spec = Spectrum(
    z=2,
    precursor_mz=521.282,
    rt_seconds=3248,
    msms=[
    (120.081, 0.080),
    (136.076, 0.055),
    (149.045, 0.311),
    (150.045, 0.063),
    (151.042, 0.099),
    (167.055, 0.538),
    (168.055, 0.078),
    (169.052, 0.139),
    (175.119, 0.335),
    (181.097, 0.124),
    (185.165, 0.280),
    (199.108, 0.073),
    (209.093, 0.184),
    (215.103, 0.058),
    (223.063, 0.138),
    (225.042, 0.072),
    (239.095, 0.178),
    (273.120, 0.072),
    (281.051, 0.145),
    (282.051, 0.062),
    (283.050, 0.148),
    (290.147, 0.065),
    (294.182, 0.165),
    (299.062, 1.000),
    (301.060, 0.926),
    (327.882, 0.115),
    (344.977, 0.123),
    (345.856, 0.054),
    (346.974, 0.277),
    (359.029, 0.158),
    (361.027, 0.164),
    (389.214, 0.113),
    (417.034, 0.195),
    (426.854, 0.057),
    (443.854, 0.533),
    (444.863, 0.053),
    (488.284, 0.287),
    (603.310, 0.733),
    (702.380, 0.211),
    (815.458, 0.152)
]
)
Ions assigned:
| m/z | ion |
|---|---|
| 175.119 | y1 +R |
| 290.147 | y2 +D |
| 389.214 | y3 +V |
| 488.284 | y4 +V |
| 603.310 | y5 +D |
| 702.380 | y6 +V |
| 815.458 | y7 +L |
| 273.120 | y2-NH3 |
| 209.093 | b2-H2O |
| 199.108 | a2 |
Candidate: EPLVDVVDR (near certain)
Molecular formula: C45H76N12O16
Calculated monoisotopic mass: 1040.5502 Da
Protein match: Protein arginine N-methyltransferase domain-containing protein (PTSG_11352, F2UT57)
Position in protein: 71-79
Taxon: Salpingoeca rosetta
Observed mass: 1040.549 Da
Order taken from the database: E1-P2

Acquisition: The digest was prepared with trypsin.